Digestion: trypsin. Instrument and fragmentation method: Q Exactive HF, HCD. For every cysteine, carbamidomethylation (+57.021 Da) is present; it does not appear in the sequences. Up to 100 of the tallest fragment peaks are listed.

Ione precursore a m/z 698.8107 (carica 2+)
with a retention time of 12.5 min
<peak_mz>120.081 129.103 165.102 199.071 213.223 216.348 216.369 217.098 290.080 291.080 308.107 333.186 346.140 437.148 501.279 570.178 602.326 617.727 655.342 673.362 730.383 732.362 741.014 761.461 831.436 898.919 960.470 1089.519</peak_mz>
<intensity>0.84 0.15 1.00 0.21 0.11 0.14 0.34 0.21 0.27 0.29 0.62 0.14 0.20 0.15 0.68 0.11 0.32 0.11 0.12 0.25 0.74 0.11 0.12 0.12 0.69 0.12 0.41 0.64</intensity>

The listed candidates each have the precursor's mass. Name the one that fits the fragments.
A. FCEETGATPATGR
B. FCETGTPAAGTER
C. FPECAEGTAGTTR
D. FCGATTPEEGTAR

Answer: A, FCEETGATPATGR.

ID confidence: 0.99
Fragment assignments:
- 120.081: imm(F)
- 730.383: y8
- 831.436: y9
- 501.279: y5
- 1089.519: y11
- 308.107: b2
- 960.470: y10
- 602.326: y6
- 290.080: int(CE)
- 673.362: y7
- 437.148: b3
- 333.186: y3
- 655.342: y7-H2O